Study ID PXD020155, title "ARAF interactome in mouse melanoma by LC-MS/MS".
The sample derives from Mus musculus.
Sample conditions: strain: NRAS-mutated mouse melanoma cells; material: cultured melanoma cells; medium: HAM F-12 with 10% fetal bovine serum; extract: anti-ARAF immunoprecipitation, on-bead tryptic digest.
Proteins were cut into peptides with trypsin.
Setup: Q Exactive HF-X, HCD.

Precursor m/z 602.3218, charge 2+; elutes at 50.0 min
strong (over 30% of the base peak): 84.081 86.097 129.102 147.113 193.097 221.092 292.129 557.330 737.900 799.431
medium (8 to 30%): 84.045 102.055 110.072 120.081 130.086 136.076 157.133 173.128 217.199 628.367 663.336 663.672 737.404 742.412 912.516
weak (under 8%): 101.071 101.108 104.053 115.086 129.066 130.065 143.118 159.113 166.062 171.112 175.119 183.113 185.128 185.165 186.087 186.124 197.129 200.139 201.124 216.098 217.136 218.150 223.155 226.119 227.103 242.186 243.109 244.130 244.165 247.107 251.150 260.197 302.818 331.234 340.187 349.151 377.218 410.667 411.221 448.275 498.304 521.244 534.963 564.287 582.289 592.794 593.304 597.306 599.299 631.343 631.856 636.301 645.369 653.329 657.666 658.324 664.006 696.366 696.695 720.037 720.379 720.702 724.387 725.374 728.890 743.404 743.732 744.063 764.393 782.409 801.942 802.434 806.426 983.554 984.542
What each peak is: y1 at 147.113, y2 at 218.150, y3 at 331.234, y5 at 557.330, y6 at 628.367, y7 at 742.412, y8 at 799.431, y9 at 912.516, y10 at 983.554, b2 at 221.092, b3 at 292.129, y1-H2O at 129.102, y1-NH3 at 130.086, y2-H2O at 200.139, y2-NH3 at 201.124, y8-NH3 at 782.409, a2 at 193.097, int(IG-CO) at 143.118, int(AI-CO) at 157.133, int(IG) at 171.112, int(AI) at 185.128, int(NA) at 186.087, int(PE) at 227.103, int(GNA) at 243.109, int(PEL) at 340.187, int(APEL) at 411.221, imm(E-H2O) at 84.045, imm(K-NH3) at 84.081, imm(L/I) at 86.097, imm(K) at 101.108, imm(E) at 102.055, imm(Y) at 136.076
Peptide call: GYAIGNAPELAK [near certain]
Intensity explained: 64%
Protein's organism: Mus musculus
Observed mass: 1202.629 Da
Order not fixed by the main ion series: G1-Y2, P8-E9